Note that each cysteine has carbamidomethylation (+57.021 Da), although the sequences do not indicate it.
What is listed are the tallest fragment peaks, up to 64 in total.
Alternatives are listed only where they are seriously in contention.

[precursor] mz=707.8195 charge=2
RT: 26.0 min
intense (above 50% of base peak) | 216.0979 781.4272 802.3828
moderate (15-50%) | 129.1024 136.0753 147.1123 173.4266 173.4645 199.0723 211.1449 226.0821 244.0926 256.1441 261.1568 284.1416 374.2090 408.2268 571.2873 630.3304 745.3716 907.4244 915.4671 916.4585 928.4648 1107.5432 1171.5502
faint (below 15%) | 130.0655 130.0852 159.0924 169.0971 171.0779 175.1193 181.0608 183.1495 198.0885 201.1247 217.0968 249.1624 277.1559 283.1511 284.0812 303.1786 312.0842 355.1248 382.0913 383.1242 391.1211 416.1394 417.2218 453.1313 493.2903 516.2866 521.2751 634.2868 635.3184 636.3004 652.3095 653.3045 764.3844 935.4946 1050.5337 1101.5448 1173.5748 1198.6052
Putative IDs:
* NEGDAM[Oxidation]PLYFNK, 99%
Modified residues: oxidation on M6
Formula: C62H91N15O21S
Calculated monoisotopic mass: 1413.6235 Da
Error: +0.7 ppm
Intensity explained: 42%
Bond coverage: 8 of 11
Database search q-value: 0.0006
Order not fixed by the main ion series: N1-E2, G3-D4, P7-L8
Peak identities: 129.1024 -> y1-H2O, 130.0852 -> y1-NH3, 136.0753 -> Imm-Y, 147.1123 -> y1, 216.0979 -> a2, 226.0821 -> b2-H2O, 244.0926 -> b2, 261.1568 -> y2, 374.2090 -> internal PLY, 408.2268 -> y3, 416.1394 -> b4, 521.2751 -> internal PLYF, 571.2873 -> y4, 635.3184 -> internal PLYFN, 781.4272 -> y6, 928.4648 -> y7, 1050.5337 -> y9-CH4SO, 1171.5502 -> y10

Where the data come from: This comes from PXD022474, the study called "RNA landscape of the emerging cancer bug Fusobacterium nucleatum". Organism of origin: Fusobacterium nucleatum subsp. nucleatum ATCC 23726. Conditions of this sample: strain: ATCC 23726. Digested with trypsin. Instrument: Orbitrap Fusion; fragmentation: HCD.